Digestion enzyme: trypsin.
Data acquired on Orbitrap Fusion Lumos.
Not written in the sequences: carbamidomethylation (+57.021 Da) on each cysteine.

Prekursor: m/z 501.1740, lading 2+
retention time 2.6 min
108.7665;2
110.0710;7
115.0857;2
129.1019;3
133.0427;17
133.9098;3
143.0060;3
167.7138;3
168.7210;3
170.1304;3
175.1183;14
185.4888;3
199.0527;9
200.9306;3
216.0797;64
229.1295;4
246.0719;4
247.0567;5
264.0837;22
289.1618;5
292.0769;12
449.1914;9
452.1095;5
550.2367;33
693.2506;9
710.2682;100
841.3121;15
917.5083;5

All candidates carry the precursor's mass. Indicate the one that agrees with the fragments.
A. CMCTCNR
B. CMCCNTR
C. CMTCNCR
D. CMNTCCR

CMCTCNR (A). Matching the b and y ions to the spectrum gives 8 for A, 6 for B, 5 for C and 4 for D.

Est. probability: 99%
Fragment ions: a1 = 133.04 | y1 = 175.12 | a2 = 264.08 | y2 = 289.16 | b2 = 292.08 | y3 = 449.19 | b3 = 452.11 | y4 = 550.24 | y5-NH3 = 693.25 | y5 = 710.27 | y6 = 841.31